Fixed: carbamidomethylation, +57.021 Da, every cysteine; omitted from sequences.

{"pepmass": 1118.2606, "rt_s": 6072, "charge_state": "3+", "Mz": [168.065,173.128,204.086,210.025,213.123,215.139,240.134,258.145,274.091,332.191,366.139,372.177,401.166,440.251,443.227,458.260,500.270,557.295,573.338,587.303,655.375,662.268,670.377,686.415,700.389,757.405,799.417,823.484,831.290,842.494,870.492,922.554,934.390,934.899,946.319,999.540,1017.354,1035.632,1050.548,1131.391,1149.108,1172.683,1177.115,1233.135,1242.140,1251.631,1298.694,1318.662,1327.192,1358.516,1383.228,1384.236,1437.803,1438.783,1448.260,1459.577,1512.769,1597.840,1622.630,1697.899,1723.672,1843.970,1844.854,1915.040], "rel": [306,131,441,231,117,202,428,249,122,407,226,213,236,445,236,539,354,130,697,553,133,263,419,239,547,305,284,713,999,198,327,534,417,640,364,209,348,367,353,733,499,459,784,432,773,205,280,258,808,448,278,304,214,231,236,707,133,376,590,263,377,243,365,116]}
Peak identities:
1327.192	y25^2+
1242.140	y23^2+
823.484	y7
573.338	y5
587.303	b5
700.389	b6
458.260	b4
922.554	y8
1149.108	y21^2+
1172.683	y10
440.251	b4-18
1233.135	y23-18^2+
332.191	y3
1597.840	y14
1035.632	y9
500.270	b9^2+
870.492	b8
757.405	b7
799.417	y14^2+
1298.694	y24^2+
1318.662	y25-17^2+
258.145	y2-17
1843.970	y16
686.415	y6
443.227	y4-17
1448.260	y27^2+
1437.803	y13
372.177	int. EEL
999.540	b9
842.494	a8
1512.769	y28^2+
655.375	y11^2+
173.128	a2
1915.040	y17
Plausible peptides:
1. SLKEELGIEGPVN(+0.98)AAFVCAGHHIVHIIQGQK, 70%
2. SLKEELGIEGPVNAAFVCAGHHIVHIIQGQK as its M+1 isotope, 15%
3. other, 15%
Protein: Hemopexin (hpxb, A0A1S3MVQ2) | Location: 338-368

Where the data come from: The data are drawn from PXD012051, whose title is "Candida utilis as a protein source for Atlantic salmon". The sample analysed here came from Salmo salar. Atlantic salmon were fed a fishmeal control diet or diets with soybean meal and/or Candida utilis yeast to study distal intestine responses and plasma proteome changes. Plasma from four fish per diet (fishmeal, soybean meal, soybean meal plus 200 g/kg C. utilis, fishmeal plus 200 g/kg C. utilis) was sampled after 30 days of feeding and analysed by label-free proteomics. Experimental condition: material: blood plasma. Digestion protease: trypsin. Instrument for these spectra: Q Exactive.